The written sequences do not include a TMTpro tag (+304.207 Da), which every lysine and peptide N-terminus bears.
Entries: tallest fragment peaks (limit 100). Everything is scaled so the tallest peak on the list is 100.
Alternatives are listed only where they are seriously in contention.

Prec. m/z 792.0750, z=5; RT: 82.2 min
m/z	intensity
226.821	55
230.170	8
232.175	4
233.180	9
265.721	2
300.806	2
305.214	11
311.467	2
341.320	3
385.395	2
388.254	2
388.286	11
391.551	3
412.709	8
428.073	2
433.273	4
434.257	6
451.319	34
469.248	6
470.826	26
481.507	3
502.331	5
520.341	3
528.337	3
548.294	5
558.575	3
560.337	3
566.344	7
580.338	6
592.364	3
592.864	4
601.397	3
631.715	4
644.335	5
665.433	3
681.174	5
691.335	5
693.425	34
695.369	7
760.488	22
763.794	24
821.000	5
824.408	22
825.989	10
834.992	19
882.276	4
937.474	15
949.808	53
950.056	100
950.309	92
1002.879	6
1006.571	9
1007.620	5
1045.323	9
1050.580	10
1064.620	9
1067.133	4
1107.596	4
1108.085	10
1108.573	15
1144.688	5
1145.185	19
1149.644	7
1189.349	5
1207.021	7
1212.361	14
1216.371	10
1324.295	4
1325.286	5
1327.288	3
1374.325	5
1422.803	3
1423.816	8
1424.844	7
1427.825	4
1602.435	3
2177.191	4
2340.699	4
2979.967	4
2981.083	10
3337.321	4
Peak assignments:
- 451.319: y1 +K
- 470.826: y3 2+ +GK
- 592.364: y5 2+ +EN
- 1144.688: y12 2+
- 434.257: b1 +E
- 548.294: b2 +N
- 695.369: b3 +F
- 824.408: b4 +E
- 1050.580: b6 +LL
- 1149.644: b7 +V
- 834.992: b9 2+ +SK
- 825.989: b9-H2O 2+
- 305.214: whole tag
Putative IDs:
- ENFELLVSKPTVVFKEENGKK | 99%
PTMs: only the fixed ones; Chemical formula: C151[13C]35H304N32[15N]10O49; Theoretical neutral mass: 3955.3465 Da; Share of listed intensity explained: 18%; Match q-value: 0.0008; Protein: Large ribosomal subunit assembly factor BipA (typA, Q6MRF0); Organism: Bdellovibrio bacteriovorus; Precursor neutral mass: 3955.339 Da

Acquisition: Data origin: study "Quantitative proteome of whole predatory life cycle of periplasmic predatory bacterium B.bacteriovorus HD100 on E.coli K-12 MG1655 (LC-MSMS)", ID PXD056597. This sample is of Bdellovibrio bacteriovorus HD100 origin. The sample: strain: HD100 and K-12 MG1655; material: cell pellet; genotype: wild type; medium: Ca/HEPES buffer. The digesting enzyme was trypsin. Measured on Orbitrap Fusion Lumos.